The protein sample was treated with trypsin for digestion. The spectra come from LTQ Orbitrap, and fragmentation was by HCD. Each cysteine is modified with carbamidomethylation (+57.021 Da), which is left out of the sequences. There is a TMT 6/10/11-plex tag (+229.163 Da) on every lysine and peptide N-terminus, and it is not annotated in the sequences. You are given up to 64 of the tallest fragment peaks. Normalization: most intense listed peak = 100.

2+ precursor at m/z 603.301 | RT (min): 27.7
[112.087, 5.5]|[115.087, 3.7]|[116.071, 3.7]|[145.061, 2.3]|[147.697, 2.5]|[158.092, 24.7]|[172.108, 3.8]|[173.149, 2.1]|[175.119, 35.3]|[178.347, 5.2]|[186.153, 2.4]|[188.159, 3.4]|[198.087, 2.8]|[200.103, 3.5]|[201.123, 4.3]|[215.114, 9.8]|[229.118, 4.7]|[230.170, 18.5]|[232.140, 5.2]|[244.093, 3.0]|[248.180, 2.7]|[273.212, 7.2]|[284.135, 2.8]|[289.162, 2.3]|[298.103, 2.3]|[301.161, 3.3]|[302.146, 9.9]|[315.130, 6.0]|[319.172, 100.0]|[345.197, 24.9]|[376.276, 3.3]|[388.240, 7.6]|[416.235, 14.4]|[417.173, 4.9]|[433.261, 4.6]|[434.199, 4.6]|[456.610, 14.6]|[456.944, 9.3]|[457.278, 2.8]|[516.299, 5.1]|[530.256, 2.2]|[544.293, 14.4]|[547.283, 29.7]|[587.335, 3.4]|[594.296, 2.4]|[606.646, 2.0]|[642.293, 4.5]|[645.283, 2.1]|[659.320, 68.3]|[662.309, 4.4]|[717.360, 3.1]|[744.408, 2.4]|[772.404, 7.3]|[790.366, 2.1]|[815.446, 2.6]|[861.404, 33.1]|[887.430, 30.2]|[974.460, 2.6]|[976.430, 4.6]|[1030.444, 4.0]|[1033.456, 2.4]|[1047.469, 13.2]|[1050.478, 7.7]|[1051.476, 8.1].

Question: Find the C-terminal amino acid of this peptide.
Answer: It is arginine (R).

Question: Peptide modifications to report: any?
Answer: The answer is no.

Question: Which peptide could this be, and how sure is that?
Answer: DAQDLDSGR
Estimated confidence: very high, 99%

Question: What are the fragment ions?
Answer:
m/z 112.087: Imm-R-NH3
m/z 145.061: internal SG
m/z 158.092: y1-NH3
m/z 172.108: internal AQ-CO
m/z 175.119: y1
m/z 200.103: internal AQ
m/z 201.123: internal DL-CO
m/z 215.114: y2-NH3
m/z 229.118: internal DL
m/z 230.170: cleaved tag
m/z 232.140: y2
m/z 244.093: internal QD
m/z 301.161: y3-H2O
m/z 302.146: y3-NH3
m/z 315.130: internal AQD
m/z 319.172: y3
m/z 345.197: b1
m/z 388.240: a2
m/z 416.235: b2
m/z 417.173: y4-NH3
m/z 434.199: y4
m/z 516.299: a3
m/z 530.256: y5-NH3
m/z 544.293: b3
m/z 547.283: y5
m/z 594.296: parent-H2O^2+
m/z 642.293: b4-NH3
m/z 645.283: y6-NH3
m/z 659.320: b4
m/z 662.309: y6
m/z 744.408: a5
m/z 772.404: b5
m/z 790.366: y7
m/z 861.404: y8
m/z 887.430: b6
m/z 974.460: b7

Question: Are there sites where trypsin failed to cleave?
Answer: No.